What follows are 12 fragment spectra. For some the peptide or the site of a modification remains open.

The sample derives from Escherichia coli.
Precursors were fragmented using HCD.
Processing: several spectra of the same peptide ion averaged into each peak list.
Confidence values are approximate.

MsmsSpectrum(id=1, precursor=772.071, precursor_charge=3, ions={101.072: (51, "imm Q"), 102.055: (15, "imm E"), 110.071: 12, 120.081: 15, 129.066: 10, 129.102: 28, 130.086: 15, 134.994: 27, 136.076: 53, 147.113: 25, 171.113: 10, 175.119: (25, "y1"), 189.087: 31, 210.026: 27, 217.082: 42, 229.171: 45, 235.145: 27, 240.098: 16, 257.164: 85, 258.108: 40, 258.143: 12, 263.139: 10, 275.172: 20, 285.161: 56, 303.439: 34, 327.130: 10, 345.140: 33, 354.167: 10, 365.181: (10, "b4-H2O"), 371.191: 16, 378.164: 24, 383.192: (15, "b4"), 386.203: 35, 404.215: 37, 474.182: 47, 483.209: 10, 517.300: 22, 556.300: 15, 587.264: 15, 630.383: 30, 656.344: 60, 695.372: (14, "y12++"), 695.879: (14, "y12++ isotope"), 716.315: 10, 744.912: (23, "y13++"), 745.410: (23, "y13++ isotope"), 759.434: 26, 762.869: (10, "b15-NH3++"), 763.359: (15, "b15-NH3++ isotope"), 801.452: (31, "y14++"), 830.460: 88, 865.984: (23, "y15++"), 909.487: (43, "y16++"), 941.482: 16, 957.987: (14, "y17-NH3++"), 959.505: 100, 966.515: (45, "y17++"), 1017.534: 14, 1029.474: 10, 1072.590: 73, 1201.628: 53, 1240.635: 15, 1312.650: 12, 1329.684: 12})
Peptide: E[Glu->pyro-Glu]VATNSELVQSGKSEISELRR, 0.90
Chemical formula: C96H164N30O36

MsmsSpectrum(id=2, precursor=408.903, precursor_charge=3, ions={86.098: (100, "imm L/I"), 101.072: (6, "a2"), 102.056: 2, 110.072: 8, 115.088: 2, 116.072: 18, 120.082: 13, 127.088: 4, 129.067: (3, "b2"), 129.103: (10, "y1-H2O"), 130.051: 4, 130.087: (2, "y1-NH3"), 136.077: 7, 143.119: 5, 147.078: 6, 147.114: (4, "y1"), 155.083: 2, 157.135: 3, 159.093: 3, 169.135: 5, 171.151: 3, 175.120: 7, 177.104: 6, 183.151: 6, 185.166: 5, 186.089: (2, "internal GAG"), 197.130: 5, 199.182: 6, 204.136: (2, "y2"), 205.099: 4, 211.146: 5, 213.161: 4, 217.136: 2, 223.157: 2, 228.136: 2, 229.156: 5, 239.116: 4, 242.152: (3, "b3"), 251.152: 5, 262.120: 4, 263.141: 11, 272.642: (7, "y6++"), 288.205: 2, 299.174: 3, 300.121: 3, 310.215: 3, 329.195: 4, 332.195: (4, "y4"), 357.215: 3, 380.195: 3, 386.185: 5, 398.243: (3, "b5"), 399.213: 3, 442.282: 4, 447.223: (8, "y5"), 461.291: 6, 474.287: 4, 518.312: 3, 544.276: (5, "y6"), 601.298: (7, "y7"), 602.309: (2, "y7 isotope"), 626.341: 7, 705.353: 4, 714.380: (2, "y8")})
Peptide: GAIVGIIGPN[Deamidated]GAGK, 0.99
Chemical formula: C54H93N15O17

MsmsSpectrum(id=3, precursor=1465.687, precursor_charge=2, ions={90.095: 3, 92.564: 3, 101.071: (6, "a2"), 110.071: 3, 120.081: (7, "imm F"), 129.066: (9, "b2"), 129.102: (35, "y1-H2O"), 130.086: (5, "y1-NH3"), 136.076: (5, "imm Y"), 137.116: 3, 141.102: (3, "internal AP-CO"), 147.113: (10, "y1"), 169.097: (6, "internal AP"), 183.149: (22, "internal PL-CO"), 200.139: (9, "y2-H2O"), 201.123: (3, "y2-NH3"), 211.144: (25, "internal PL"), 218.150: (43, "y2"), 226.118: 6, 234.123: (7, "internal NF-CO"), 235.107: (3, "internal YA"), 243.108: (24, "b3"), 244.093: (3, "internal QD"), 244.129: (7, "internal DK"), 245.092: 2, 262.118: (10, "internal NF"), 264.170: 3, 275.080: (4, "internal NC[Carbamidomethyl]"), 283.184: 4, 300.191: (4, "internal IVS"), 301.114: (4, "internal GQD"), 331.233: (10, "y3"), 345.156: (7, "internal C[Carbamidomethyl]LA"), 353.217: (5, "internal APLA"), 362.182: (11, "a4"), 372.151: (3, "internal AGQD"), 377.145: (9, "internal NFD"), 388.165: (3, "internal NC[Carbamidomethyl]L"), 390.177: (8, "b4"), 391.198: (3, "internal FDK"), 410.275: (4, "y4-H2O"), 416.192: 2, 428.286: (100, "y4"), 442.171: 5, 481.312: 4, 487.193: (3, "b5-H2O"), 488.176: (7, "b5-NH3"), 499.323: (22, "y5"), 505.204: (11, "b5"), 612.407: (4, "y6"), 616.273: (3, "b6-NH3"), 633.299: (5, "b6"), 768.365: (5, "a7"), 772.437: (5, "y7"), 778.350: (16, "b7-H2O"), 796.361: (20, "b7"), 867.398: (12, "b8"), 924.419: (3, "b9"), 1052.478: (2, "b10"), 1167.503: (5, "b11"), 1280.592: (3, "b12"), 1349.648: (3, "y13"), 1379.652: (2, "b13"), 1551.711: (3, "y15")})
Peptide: GANFDKYAGQDIVSN[Deamidated]ASCTTNC[Carbamidomethyl]LAPLAK, 0.85 or GANFDKYAGQDIVSNASCTTN[Deamidated]C[Carbamidomethyl]LAPLAK, 0.10
Same sequence; the site is what is uncertain.
Chemical formula: C124H196N34O44S2

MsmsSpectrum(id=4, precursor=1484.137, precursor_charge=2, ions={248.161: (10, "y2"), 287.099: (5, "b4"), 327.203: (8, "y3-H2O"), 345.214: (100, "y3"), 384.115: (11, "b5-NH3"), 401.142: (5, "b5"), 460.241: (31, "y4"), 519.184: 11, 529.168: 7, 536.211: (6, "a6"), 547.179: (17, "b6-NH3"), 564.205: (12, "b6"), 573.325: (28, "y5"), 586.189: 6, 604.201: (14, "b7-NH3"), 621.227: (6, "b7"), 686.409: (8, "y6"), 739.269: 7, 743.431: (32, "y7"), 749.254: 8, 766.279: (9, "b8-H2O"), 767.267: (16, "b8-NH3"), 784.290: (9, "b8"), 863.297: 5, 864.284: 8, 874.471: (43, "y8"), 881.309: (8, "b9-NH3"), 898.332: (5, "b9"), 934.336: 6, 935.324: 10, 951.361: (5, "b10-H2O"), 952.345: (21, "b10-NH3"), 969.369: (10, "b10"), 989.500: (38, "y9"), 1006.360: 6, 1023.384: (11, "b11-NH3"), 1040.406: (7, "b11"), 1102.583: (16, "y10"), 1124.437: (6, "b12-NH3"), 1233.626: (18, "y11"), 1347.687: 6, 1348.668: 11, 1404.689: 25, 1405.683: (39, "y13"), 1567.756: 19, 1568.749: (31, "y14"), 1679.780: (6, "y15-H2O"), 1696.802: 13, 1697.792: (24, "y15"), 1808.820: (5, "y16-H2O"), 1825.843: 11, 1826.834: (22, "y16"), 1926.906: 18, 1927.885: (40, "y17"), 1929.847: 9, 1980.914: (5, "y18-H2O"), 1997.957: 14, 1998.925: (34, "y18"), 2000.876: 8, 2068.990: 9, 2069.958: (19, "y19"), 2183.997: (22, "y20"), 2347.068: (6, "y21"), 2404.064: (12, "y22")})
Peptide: GGDGNYGYNAATEEYGN[Deamidated]MIDMGILDPTK, 0.99
Chemical formula: C126H187N31O48S2

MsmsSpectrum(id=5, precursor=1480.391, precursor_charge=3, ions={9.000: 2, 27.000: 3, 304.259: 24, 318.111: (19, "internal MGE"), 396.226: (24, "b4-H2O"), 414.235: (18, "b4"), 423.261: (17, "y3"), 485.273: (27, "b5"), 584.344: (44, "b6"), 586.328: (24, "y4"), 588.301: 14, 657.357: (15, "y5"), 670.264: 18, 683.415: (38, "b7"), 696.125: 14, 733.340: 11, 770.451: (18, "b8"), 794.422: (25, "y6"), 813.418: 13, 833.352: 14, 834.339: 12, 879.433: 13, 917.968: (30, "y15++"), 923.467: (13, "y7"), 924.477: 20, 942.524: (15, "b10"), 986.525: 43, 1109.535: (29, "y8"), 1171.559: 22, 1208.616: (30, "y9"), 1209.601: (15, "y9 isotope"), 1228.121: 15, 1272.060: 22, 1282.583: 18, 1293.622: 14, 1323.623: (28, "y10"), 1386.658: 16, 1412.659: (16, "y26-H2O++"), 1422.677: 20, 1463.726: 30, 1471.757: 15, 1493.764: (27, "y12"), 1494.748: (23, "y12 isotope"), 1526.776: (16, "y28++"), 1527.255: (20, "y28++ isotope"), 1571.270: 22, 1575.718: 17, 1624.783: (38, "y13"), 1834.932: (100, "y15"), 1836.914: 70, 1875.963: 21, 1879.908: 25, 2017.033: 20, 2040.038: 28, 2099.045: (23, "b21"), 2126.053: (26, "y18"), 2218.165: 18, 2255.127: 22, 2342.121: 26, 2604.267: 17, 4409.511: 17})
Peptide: GDKLAVVSTAN[Deamidated]QDSPLMGEAISGASGFPIMGLDVWEHAYYLK, 0.90
Chemical formula: C199H304N48O63S2

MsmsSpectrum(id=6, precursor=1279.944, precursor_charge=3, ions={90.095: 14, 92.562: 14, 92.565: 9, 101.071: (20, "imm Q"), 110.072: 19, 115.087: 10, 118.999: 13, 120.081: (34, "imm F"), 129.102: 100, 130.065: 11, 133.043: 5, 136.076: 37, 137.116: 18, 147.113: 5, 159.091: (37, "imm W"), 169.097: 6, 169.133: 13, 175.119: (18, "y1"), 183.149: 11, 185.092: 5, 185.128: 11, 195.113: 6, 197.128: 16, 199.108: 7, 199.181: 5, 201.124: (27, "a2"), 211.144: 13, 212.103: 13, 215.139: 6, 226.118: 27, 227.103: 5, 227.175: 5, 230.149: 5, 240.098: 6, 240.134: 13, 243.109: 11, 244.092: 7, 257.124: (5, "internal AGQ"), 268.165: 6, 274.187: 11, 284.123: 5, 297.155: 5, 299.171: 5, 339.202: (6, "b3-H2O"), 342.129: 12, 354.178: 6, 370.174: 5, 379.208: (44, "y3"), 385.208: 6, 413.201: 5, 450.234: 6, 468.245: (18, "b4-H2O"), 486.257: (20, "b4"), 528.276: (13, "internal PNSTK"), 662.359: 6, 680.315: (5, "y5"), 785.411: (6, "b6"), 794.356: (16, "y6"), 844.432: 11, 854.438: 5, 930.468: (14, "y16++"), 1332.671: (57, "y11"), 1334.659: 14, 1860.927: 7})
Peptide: EVKEWLECSAGQFN[Deamidated]QIDPNSTKPQSLINWDGFR, 0.75 or EVKEWLECSAGQFNQIDPN[Deamidated]STKPQSLINWDGFR, 0.15
Same sequence; the site is what is uncertain.

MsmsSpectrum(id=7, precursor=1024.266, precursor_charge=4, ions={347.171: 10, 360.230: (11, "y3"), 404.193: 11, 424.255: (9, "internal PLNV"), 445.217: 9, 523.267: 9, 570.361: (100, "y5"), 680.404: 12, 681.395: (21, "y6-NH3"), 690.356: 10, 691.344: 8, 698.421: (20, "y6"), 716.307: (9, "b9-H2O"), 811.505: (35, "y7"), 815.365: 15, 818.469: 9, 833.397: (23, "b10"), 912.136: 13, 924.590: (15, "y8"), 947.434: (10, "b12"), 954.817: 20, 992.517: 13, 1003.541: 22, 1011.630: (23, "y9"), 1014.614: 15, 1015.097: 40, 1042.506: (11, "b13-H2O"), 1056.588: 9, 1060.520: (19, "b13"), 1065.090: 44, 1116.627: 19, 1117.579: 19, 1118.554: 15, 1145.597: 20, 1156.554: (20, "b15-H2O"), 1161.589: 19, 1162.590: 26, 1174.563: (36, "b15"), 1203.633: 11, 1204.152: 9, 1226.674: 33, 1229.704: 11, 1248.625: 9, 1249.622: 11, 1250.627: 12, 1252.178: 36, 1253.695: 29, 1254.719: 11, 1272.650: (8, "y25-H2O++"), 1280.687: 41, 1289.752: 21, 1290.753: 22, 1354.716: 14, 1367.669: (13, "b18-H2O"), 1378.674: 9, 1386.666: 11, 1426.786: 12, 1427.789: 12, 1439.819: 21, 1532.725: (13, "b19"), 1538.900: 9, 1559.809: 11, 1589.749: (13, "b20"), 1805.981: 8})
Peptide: FGGFGGPGGVGGLGGPGGFGPGGYPGGIHEVSVN[Deamidated]Q[Deamidated]SLLQPLNVK, 0.90
Chemical formula: C186H277N49O56

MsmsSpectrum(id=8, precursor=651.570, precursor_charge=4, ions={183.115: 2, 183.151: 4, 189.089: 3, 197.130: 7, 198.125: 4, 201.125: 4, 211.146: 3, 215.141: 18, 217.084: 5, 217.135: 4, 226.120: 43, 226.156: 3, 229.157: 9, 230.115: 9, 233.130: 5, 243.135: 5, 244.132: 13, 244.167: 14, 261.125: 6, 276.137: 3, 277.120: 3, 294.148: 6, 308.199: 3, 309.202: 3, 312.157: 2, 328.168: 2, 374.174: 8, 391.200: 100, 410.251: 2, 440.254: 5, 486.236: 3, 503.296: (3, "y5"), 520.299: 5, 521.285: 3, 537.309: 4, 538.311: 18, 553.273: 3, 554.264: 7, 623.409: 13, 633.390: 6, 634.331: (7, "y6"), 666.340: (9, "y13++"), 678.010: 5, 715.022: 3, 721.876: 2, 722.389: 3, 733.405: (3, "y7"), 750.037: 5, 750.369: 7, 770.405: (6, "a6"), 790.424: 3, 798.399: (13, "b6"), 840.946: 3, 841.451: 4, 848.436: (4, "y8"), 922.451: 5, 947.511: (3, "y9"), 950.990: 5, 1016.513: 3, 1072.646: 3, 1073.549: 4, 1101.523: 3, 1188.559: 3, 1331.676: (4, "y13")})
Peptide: FRPSYFPFTEPSAEVDVMGKNGK, 0.80 or FRPSYFPFTEPSAEVN[Deamidated]VMGKNGK, 0.10

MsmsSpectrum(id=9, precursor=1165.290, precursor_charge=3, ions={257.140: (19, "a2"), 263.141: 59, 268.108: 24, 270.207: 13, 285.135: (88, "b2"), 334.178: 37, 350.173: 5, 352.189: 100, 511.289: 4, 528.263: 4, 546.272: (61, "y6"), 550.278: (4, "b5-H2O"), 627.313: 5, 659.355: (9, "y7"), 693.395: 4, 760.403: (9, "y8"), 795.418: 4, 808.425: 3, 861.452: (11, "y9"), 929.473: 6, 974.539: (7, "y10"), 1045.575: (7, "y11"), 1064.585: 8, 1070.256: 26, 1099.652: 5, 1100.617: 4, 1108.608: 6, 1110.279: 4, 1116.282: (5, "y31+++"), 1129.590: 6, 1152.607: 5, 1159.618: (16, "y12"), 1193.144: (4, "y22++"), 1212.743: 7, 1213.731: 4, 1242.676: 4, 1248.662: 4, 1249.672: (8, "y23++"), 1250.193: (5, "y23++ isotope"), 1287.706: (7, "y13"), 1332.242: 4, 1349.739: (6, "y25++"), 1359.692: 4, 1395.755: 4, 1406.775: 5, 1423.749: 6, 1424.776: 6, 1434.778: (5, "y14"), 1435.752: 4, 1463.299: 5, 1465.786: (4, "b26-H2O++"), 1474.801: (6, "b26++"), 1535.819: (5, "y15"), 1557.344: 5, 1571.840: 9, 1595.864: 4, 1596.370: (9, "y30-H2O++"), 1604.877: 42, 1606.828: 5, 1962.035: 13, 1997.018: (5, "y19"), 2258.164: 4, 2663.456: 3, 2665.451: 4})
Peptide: FHPSVN[Deamidated]LSILKFLGFEQTFKNALTTLPMGGGK, 0.80 or FHPSVNLSILKFLGFEQ[Deamidated]TFKNALTTLPMGGGK, 0.10
Same sequence; the site is what is uncertain.

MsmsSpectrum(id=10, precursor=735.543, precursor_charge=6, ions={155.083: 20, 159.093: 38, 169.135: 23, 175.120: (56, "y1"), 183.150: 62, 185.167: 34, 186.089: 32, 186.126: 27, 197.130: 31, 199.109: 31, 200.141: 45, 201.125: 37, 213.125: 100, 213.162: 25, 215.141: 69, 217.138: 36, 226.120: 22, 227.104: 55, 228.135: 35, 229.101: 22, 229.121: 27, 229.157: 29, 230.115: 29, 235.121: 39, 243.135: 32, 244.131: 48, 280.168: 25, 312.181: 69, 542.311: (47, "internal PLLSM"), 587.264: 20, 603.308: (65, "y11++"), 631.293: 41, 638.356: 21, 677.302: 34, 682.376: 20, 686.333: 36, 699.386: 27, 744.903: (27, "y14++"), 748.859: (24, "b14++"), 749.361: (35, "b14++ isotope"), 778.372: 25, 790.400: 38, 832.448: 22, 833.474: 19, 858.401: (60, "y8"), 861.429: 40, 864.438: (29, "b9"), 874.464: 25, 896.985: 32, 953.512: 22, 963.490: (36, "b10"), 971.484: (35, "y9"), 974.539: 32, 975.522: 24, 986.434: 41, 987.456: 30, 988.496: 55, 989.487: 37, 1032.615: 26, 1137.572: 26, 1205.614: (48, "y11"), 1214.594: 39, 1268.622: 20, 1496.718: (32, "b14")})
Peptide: GEIHAAGLDVFEQEPLSVDSPLLSMANVVALPHIGSATHETR, 0.60 or something else, 0.40

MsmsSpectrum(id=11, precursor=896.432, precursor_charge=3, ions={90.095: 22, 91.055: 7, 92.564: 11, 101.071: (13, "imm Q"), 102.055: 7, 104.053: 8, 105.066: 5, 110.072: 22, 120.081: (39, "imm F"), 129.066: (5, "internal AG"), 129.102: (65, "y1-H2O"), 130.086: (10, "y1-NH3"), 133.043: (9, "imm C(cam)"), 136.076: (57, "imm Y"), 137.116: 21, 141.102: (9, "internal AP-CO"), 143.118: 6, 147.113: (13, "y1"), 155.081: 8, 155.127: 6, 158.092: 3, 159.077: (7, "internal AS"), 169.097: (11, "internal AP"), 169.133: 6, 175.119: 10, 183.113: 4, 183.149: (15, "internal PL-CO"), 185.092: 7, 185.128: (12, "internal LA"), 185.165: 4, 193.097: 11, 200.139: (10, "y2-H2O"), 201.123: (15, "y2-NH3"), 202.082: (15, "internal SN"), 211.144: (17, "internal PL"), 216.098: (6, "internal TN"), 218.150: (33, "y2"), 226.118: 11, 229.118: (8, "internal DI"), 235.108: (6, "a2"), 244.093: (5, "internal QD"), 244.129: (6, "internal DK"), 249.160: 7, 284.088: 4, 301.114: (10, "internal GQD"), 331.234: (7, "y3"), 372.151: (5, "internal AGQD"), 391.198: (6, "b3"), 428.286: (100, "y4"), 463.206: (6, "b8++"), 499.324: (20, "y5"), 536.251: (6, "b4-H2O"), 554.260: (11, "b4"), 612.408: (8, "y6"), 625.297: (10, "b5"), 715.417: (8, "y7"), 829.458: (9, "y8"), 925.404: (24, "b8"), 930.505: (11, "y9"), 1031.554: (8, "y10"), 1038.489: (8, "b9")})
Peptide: FDKYAGQDIVSNASC[Carbamidomethyl]TTNCLAPLAK, 0.99
Chemical formula: C115H183N31O39S2

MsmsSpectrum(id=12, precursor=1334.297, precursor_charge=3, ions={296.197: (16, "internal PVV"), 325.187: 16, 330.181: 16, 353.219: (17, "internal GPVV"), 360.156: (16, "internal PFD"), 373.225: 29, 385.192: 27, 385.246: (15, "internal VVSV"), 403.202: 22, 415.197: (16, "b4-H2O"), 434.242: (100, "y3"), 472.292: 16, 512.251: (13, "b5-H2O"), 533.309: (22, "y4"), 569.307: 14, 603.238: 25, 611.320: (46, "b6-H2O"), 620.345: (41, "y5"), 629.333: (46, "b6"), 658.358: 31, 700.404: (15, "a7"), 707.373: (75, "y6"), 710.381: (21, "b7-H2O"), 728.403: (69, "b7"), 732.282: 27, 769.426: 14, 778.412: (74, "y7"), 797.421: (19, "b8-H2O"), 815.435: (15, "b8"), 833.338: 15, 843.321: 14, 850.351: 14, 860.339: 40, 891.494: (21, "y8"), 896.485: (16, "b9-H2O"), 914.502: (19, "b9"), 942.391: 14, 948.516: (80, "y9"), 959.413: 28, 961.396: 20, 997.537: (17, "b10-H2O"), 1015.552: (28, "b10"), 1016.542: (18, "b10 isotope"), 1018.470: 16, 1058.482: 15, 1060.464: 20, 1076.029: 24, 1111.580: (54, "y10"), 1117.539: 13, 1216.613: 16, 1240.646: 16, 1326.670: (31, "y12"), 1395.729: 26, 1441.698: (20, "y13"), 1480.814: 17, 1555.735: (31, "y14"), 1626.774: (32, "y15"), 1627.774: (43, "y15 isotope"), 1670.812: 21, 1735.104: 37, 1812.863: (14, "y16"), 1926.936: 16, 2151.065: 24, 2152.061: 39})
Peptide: EVFGPVVSVTPFDN[Deamidated]EEQVVN[Deamidated]WANDSQYGLASSVWTK, 0.90
Chemical formula: C181H262N42O61